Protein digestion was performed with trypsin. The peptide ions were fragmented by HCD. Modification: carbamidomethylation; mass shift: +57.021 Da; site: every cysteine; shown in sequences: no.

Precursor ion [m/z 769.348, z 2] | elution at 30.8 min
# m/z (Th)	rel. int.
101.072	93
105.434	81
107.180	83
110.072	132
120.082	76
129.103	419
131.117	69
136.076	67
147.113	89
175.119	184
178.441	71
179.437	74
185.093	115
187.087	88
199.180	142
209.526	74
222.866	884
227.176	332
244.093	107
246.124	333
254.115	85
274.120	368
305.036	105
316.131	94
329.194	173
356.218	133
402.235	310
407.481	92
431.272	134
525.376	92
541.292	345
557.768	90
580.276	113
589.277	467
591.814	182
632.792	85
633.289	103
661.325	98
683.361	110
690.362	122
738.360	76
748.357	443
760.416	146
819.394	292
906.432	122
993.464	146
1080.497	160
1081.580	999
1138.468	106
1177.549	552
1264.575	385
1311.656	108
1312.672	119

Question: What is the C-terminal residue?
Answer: Arginine (R).

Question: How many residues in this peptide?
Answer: Residues: 16.

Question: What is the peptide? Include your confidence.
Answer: SWSPSSSASSSASPGR (99%)

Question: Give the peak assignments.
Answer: 175.119 (y1); 246.124 (a2); 274.120 (b2); 329.194 (y3); 580.276 (y13-H2O 2+); 589.277 (y13 2+); 632.792 (y14 2+); 633.289 (y14 2+ isotope); 661.325 (y7); 748.357 (y8); 819.394 (y9); 906.432 (y10); 993.464 (y11); 1080.497 (y12); 1177.549 (y13); 1264.575 (y14)

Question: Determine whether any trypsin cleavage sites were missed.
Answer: No missed sites.